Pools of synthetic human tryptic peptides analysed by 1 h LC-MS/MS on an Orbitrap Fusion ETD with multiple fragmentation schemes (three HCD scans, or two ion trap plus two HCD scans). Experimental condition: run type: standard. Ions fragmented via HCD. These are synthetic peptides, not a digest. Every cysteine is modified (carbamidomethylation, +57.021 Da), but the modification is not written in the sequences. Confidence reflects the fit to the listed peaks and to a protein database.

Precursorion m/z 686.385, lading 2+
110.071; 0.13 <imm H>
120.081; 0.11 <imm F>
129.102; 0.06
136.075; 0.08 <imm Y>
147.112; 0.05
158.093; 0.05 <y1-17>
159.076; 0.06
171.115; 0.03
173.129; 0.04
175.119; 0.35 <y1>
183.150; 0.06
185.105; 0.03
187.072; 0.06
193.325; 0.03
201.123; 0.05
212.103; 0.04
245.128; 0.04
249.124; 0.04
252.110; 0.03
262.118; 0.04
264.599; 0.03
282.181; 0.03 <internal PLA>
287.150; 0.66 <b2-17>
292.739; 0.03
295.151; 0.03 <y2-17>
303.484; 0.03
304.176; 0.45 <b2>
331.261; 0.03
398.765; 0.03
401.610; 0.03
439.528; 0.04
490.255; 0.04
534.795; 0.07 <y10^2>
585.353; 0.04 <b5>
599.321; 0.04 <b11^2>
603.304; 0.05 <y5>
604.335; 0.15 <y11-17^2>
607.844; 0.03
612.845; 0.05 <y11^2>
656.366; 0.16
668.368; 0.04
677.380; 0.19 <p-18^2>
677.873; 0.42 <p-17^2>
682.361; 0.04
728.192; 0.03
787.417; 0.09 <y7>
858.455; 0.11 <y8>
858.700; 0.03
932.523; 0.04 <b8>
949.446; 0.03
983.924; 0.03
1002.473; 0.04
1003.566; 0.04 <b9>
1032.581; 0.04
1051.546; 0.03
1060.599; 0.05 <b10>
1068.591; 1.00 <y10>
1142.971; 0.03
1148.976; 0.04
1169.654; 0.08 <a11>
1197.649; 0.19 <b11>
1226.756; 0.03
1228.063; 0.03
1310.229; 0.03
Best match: FRPLAALYAGHR
Match probability: 99%
Mods: none; Formula: C64H98N20O14; Theoretical neutral mass: 1370.7571 Da; Intensity explained: 74%; Precursor neutral mass: 1370.755 Da